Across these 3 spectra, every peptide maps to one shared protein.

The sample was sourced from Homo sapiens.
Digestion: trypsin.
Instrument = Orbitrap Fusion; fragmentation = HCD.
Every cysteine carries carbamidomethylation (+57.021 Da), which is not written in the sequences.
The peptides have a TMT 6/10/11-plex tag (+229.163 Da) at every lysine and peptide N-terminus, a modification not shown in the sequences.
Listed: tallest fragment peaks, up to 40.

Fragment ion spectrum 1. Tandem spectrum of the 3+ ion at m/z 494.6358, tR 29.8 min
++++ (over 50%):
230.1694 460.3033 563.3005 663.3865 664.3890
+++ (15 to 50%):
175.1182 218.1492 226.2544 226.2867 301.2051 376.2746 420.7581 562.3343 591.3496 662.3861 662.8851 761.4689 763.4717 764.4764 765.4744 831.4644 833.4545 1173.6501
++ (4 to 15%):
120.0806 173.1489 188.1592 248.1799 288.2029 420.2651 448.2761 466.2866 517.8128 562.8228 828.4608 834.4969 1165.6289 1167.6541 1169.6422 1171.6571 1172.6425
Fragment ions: imm. F at 120.0806; intact tag at 230.1694; b1+ at 301.2051; y1+ at 376.2746; b2+ at 448.2761; y4++ at 460.3033; y5++ at 517.8128; y3+ at 562.3343; b3+ at 563.3005; y6++ at 591.3496
Candidates:
* AFN(+0.98)KGEK (prob. 99%)

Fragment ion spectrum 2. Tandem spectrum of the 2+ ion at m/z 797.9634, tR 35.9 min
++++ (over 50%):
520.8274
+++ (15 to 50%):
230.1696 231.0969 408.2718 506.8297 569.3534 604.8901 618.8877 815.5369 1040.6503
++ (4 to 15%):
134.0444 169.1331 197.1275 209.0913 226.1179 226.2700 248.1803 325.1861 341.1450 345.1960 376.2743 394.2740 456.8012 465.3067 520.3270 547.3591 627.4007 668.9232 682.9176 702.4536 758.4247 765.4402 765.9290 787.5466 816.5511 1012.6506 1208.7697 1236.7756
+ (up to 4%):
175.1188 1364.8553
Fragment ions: y1+ at 134.0444; internal PV-CO at 169.1331; internal PV at 197.1275; internal PQ at 226.1179; intact tag at 230.1696; y2+ at 231.0969; internal QPV at 325.1861; y3-H2O+ at 341.1450; b1+ at 345.1960; b5++ at 520.8274; b6++ at 569.3534; b7++ at 618.8877; b8++ at 682.9176; b2+ at 702.4536; a3+ at 787.5466; b3+ at 815.5369; a5+ at 1012.6506; b5+ at 1040.6503; a7+ at 1208.7697; b7+ at 1236.7756
Candidates:
* DKLPQPVQPD (prob. 99%)

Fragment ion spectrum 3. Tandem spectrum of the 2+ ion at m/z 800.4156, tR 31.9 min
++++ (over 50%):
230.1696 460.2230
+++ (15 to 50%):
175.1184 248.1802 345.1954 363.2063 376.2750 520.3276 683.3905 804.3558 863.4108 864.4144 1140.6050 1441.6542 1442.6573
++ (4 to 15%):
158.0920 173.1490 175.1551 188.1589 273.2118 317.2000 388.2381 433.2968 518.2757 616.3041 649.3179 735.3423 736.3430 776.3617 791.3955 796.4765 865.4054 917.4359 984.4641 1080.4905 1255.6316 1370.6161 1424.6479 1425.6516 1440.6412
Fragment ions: intact tag at 230.1696; a1+ at 317.2000; b1+ at 345.1954; y1+ at 376.2750; y2+ at 433.2968; b2+ at 460.2230; y3+ at 520.3276; y4+ at 683.3905; a5+ at 776.3617; y5+ at 796.4765; b5+ at 804.3558; b6+ at 917.4359; y8+ at 1140.6050; y9+ at 1255.6316
Candidates:
* DN(+0.98)TNEIYSGK (prob. 99%)

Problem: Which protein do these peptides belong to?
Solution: Integrin beta-1 (ITGB1, P05556).

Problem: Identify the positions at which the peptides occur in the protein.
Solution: DNTNEIYSGK (542-551), AFNKGEK (651-657), DKLPQPVQPD (677-686).

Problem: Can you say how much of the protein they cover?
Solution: Together they cover 27 out of 798 residues (3%).